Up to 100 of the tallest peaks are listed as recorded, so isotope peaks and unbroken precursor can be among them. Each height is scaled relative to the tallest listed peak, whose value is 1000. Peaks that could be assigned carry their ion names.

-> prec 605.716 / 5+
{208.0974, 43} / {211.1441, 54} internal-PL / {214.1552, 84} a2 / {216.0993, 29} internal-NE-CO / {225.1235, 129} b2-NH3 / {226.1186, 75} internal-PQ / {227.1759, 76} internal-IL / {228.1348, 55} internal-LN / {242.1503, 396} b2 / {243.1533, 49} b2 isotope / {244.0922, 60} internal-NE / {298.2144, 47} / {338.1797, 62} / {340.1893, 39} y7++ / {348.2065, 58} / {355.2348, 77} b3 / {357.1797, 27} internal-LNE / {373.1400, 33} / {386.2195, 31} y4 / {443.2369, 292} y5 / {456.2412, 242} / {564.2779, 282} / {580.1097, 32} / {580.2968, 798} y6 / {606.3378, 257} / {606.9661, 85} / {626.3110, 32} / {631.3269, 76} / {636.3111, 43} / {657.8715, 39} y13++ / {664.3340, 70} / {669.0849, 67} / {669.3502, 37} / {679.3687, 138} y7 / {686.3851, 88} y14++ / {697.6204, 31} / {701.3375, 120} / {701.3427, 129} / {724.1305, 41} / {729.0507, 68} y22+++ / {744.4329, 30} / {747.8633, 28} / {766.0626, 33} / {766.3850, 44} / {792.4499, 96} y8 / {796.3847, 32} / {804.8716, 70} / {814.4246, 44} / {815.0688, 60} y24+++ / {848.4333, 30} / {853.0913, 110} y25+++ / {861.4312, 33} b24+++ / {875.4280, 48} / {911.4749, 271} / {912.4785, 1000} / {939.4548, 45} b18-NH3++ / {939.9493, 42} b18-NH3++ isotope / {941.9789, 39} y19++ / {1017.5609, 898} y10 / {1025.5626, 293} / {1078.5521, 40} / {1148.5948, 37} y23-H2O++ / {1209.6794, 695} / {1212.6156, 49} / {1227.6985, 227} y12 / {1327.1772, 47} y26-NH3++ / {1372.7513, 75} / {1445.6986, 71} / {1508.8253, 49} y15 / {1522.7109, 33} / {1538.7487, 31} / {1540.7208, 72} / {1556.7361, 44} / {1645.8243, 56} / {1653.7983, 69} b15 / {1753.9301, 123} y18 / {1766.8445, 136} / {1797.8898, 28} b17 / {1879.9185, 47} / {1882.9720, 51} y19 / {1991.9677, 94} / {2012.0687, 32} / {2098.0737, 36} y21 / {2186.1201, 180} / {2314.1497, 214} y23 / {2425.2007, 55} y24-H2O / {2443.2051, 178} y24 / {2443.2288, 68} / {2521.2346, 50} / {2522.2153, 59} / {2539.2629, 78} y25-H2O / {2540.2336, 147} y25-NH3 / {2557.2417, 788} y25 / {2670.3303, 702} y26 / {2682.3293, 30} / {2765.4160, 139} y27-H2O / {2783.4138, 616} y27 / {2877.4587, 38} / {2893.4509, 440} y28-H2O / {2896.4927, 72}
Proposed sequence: IQILNEESSKESTGHGSPLPQLVHGGPGR, 0.99
Modifications: none
Explained intensity: 58%
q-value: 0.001
Neutral mass: 3023.544 Da
Order taken from the database: I1-Q2, S9-K10, S12-G14, P18-L19, P20-Q21, G26-R29

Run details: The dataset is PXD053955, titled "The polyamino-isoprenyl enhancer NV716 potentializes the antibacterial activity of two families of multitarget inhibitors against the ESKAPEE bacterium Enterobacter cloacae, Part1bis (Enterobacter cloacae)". Source organism: Enterobacter cloacae. Recorded for this sample: strain: ATCC 23355; material: cell lysate; extract: streptavidin enrichment of click-labelled proteins. The digest was prepared with trypsin. Mass spectrometer: Q Exactive Plus. The peak lists were processed by MaxQuant, which moves fragments of known charge to their 1+ m/z.